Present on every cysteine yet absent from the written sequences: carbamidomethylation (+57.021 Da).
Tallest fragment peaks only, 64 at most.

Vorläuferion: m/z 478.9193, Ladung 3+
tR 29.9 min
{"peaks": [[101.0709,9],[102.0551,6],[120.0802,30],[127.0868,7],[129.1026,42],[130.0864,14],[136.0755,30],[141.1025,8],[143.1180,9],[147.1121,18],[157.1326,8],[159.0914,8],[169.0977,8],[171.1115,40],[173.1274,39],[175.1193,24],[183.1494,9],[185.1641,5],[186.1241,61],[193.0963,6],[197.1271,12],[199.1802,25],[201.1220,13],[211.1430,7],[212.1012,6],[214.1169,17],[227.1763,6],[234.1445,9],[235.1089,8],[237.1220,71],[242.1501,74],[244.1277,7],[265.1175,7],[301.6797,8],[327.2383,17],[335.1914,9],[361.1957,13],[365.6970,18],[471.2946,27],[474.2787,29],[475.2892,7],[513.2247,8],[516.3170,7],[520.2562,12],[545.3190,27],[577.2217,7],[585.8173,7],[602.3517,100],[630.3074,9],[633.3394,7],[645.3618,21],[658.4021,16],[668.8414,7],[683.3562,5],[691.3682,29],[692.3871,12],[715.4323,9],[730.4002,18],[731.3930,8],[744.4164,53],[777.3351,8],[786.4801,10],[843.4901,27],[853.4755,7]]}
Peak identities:
175.1193	y1 +R
361.1957	y2 +W
474.2787	y3 +L
545.3190	y4 +A
658.4021	y5 +L
201.1220	b2 +TV
630.3074	b6
777.3351	b7 +M(ox)
214.1169	b4-17^2
173.1274	a2
102.0551	imm E
159.0914	imm W
Plausible peptides:
- TVKDEGM(ox)LALWR - near certain, 99%
Molecular formula: C63H103N17O19S; Calculated mass: 1433.7337 Da; Precursor error: +1.7 ppm; Intensity explained: 18%; Bond coverage: 7 of 11; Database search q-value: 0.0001; Protein: ADP,ATP carrier protein 3, mitochondrial (AAC3, O49447); Species: Arabidopsis thaliana; Neutral mass: 1433.736 Da
Probable co-eluting peptide: LGALPGLTSK (2+), giving y1 147.1121, b2 171.1115, y2 234.1445, b3 242.1501, y3 335.1914, y6 602.3517, y7 715.4323, y9 843.4901

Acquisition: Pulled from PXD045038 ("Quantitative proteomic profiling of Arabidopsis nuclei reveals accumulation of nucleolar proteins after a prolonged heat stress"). Sample organism: Arabidopsis thaliana. The sample: strain: Col-0; material: seedling nuclei; time: 15-day-old seedlings; medium: MS medium with 1% sucrose; extract: nuclear protein extract. Enzyme: trypsin. Mass spectrometer used: Q Exactive Plus.